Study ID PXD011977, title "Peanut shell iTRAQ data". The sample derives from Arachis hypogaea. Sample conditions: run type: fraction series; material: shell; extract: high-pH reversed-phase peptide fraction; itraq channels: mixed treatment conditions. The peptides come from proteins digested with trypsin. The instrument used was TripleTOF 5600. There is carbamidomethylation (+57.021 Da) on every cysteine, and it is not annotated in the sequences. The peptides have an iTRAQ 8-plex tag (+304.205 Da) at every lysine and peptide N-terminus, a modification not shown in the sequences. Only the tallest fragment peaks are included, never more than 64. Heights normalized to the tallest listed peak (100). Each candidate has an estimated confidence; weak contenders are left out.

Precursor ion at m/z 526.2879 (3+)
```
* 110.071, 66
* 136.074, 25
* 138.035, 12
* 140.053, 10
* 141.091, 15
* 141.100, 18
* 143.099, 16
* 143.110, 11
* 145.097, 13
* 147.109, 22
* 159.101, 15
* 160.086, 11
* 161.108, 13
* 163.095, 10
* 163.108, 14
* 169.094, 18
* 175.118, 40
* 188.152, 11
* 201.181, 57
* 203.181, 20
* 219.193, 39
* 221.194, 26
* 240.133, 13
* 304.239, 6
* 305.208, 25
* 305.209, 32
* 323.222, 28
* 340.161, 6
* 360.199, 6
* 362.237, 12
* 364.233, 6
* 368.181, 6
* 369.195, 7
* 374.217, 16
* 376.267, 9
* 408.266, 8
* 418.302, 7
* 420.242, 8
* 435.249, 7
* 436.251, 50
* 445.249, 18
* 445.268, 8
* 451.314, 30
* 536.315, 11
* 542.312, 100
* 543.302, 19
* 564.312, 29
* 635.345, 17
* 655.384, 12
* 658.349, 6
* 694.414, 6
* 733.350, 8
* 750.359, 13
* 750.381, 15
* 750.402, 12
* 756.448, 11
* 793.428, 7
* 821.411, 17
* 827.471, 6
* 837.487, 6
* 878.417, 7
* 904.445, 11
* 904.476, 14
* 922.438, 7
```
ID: MQADATLPAAQR
Confidence: 99%
Mods: only the fixed ones; Chemical formula: C59[13C]7H113N20[15N]O21S; Theoretical neutral mass: 1575.8346 Da; Mass error: +4.6 ppm; Share of listed intensity explained: 34%; Bonds covered: 10 of 11; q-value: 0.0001; Neutral mass: 1575.842 Da
Peak labels: 542.312 (y5), 436.251 (b1), 175.118 (y1), 564.312 (b2), 445.249 (y4), 821.411 (b5), 635.345 (b3), 374.217 (y3), 750.381 (b4), 240.133 (internal-PAA), 655.384 (y6), 756.448 (y7), 536.315 (a2), 904.445 (b6-H2O), 408.266 (a1), 733.350 (b4-NH3), 827.471 (y8)